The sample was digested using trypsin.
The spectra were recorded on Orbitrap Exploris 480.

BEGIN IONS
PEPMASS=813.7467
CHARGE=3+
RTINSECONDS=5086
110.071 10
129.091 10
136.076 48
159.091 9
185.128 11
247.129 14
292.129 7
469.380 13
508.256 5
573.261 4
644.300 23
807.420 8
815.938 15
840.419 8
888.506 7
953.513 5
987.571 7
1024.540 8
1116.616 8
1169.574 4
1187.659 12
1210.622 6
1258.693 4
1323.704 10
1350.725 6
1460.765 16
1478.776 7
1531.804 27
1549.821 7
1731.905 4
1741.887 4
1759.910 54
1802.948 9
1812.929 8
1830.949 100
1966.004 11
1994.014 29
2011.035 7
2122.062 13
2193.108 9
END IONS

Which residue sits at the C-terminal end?
Aspartate, D.

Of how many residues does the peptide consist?
Residues: 23.

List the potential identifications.
GASDNKAPVLAWIHAVEAYQALD
Reliability: 99%

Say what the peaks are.
immonium H 110.071, immonium Y 136.076, immonium W 159.091, internal LA 185.128, y2 247.129, internal YQ 292.129, b6 573.261, b7 644.300, b16-NH3(2+) 807.420, b16(2+) 815.938, b9 840.419, b10 953.513, b11 1024.540, b12 1210.622, b13 1323.704, b14 1460.765, b15 1531.804, b17-H2O 1741.887, b17 1759.910, a18 1802.948, b18-H2O 1812.929, b18 1830.949, b19 1994.014, b20 2122.062, b21 2193.108

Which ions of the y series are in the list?
y2.

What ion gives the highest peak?
What appears at m/z 1830.949 is b18, namely the first 18 residues (GASDNKAPVLAWIHAVEA), charge 1+.

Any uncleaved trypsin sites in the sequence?
Yes, 1; the enzyme did not cut after K6.

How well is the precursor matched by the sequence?
theoretical_mz=813.7483; error=-1.9 ppm.